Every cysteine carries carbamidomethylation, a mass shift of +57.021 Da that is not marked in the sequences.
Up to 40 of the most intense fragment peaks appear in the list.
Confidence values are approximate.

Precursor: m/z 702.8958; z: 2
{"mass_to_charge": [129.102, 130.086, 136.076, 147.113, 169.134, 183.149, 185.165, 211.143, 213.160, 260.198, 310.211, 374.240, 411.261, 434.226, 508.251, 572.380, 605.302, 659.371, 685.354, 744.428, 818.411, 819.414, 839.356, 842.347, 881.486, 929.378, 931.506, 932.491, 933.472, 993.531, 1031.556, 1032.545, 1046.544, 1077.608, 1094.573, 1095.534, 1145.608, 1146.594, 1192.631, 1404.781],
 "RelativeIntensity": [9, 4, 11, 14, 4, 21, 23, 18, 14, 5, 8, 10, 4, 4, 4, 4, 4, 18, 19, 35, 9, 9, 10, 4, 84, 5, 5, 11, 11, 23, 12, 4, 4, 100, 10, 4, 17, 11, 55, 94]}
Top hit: IVDPVHGDVVNIK, 0.99
Calculated mass: 1403.7773 Da | Matched intensity: 69% | Backbone bonds with an ion: 9 of 12 | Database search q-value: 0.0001 | From protein: Uncharacterized protein LOC113494126 isoform X1 (LOC113494126, A0A7E5VIJ3) | Position in protein: 2788-2800 | Measured neutral mass: 1403.777 Da
Ions assigned: y1-H2O (129.102), y1-NH3 (130.086), y1 (147.113), a2 (185.165), b2 (213.160), y2 (260.198), y3 (374.240), y5 (572.380), int. PVHGDV (605.302), y7 (744.428), y8 (881.486), b9 (932.491), b10 (1031.556), y10 (1077.608), b11 (1145.608), y11 (1192.631), p (1404.781)

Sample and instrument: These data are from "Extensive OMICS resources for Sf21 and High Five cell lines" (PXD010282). The study covers Spodoptera frugiperda and Trichoplusia ni. Sample details: strain: High Five; material: cells; extract: tryptic peptides, high pH reversed-phase prefractionated; method: MaxQuant Andromeda peak list, HCD FTMS. Digestion of the proteins employed trypsin. Fragment peaks have been charge-reduced to 1+ wherever their charge could be determined.